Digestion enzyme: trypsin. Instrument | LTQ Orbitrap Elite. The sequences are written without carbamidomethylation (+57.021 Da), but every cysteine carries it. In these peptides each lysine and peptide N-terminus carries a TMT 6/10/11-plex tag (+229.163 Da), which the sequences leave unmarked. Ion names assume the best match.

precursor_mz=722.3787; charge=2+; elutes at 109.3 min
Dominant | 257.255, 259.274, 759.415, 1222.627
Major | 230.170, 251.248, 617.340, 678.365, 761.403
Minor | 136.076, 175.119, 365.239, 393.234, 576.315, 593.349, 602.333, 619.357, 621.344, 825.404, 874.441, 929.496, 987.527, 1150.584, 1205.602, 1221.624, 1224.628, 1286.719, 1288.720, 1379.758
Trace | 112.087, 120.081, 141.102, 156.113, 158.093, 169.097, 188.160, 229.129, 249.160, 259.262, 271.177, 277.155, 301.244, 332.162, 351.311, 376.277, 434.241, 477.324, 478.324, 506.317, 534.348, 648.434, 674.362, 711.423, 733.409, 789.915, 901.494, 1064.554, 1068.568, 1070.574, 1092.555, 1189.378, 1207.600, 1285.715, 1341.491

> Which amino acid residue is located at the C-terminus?
Arginine [R].

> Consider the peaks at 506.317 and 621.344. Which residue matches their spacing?
Taking the difference yields 115.027, in agreement with aspartate (D), residue mass 115.027.

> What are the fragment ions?
175.119 -> y1 | 619.357 -> y5 | 393.234 -> b1 | 506.317 -> b2 | 621.344 -> b3 | 678.365 -> b4 | 825.404 -> b5 | 158.093 -> y1-NH3 | 271.177 -> y2-NH3 | 434.241 -> y3-NH3 | 602.333 -> y5-NH3 | 759.415 -> y7-CH4SO | 874.441 -> y8-CH4SO | 987.527 -> y9-CH4SO | 761.403 -> b5-CH4SO | 929.496 -> b7-CH4SO | 1092.555 -> b8-CH4SO | 365.239 -> a1 | 478.324 -> a2 | 593.349 -> a3 | 332.162 -> internal-PAY | 112.087 -> imm(R-NH3) | 136.076 -> imm(Y) | 230.170 -> cleaved tag

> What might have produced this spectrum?
1. YIDGM(ox)PAYLR (secure)

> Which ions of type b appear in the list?
b1, b2, b3, b4 and b5.

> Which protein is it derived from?
Laminin G domain-containing protein (MGAL_10B092396A, A0A8B6CD52), residues 4 to 13.